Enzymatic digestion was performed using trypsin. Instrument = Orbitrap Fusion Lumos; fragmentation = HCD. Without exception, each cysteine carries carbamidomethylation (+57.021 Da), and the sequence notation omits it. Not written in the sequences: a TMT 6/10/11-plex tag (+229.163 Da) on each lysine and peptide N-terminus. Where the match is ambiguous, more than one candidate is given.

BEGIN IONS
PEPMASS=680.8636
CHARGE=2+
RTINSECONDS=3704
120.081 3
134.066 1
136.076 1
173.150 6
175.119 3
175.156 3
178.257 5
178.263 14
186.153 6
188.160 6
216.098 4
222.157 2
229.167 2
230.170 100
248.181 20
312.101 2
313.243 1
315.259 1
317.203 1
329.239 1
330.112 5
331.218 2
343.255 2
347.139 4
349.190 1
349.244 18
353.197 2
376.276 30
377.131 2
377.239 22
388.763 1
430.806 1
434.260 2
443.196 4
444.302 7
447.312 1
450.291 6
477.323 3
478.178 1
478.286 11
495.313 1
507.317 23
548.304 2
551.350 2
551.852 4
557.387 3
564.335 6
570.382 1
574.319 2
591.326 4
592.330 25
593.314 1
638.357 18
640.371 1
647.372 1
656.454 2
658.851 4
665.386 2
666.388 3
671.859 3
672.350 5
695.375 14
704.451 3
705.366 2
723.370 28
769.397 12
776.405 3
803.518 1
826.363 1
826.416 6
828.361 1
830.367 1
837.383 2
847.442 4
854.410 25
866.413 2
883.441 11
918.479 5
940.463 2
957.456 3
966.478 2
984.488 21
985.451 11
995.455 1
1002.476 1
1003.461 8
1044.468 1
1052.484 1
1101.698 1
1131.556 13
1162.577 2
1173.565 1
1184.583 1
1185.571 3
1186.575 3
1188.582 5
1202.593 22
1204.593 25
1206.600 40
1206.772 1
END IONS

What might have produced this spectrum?
FTNMMMK
Chance of being right: 99%

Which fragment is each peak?
120.081 immonium F, 216.098 int. TN, 230.170 whole tag, 347.139 int. TNM, 349.244 a1, 376.276 y1, 377.131 int. NMM, 377.239 b1, 450.291 a2, 478.178 int. TNMM, 478.286 b2, 507.317 y2, 564.335 a3, 574.319 b3-H2O, 592.330 b3, 638.357 y3, 671.859 p-H2O++, 672.350 p-NH3++, 695.375 a4, 705.366 b4-H2O, 723.370 b4, 769.397 y4, 826.416 a5, 837.383 b5-NH3, 854.410 b5, 866.413 y5-NH3, 883.441 y5, 957.456 a6, 966.478 y6-H2O, 984.488 y6, 985.451 b6

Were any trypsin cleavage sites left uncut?
No, none.

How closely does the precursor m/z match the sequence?
By calculation the m/z is 680.8632, which means an error of +0.6 ppm.

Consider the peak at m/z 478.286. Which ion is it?
The annotation at m/z 478.286 is b2, which stands for the first 2 residues (FT), charge 1+.

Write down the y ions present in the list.
y1, y2, y3, y4, y5 and y6.